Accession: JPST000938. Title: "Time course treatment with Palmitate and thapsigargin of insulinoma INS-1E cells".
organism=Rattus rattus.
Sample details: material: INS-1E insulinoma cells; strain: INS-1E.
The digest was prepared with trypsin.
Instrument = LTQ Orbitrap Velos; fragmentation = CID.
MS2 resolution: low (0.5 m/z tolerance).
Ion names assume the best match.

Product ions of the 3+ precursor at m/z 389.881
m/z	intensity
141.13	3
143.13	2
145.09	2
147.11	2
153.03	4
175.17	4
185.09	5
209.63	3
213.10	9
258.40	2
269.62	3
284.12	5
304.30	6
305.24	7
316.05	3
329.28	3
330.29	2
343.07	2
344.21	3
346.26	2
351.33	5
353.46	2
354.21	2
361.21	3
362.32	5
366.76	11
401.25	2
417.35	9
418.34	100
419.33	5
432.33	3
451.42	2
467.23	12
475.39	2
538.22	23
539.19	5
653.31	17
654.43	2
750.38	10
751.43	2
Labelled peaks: 175.17 [y1], 304.30 [y2], 467.23 [y3], 538.22 [y4], 269.62 [y4^2], 653.31 [y5], 750.38 [y6], 418.34 [b1], 351.33 [b4^2], 366.76 [y6-H2O^2], 419.33 [b1 13C], 539.19 [y4 13C], 654.43 [y5 13C], 751.43 [y6 13C]
Best match: (+304.21)-LPDAYER
Confidence: confident
Mods: an iTRAQ 8-plex tag on the N-terminus
Intensity explained: 69%
Protein match: Glucose-6-phosphate 1-dehydrogenase (G6pdx, P05370)
Residues: 433-439